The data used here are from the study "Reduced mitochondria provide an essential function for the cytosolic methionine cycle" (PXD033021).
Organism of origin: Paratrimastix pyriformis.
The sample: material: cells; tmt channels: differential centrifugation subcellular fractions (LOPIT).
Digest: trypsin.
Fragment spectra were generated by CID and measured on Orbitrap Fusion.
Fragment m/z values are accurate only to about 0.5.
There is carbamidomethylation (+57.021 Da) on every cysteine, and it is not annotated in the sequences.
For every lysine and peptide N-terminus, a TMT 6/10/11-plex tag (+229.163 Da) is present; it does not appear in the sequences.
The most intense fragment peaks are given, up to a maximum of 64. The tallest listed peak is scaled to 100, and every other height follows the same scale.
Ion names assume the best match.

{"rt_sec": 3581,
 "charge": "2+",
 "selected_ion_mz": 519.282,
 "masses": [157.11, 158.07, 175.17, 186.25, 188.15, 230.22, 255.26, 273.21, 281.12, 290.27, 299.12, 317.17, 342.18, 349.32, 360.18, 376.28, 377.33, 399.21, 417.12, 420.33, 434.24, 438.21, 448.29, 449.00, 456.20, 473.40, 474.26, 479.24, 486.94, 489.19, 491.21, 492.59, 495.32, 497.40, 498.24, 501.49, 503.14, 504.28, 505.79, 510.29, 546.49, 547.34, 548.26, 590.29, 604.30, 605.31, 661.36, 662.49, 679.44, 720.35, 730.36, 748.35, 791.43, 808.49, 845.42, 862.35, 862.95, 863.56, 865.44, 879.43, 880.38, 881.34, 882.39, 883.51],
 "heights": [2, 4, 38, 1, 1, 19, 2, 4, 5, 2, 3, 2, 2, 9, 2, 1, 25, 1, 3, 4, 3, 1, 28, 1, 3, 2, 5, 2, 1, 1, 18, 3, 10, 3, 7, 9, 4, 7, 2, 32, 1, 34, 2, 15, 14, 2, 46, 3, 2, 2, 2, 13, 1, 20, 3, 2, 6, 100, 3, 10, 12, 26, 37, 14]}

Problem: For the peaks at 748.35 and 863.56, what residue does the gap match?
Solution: It works out to 115.21, which fits aspartate (D) (residue mass 115.03).

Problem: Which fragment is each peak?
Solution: y1-17 158.07; y1 175.17; y2-17 273.21; a1 349.32; y3-17 360.18; b1 377.33; y4-17 417.12; a2 420.33; y4 434.24; b2 448.29; y5-17 474.26; y5 491.21; precursor-18^2 510.29; b3 547.34; b3+i 548.26; y6 590.29; b4 604.30; b4+i 605.31; y7 661.36; y7+i 662.49; a6 720.35; b6 748.35; b7-18 845.42; b7 863.56

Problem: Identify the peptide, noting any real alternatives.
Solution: FAVGGSDR (0.99)

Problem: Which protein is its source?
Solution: Arp2/3 complex 41 kDa subunit (PAPYR_2099, A0ABQ8USK1), residues 128 to 135.

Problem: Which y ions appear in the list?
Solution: y1, y4, y5, y6 and y7.

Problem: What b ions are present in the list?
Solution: b1, b2, b3, b4, b6 and b7.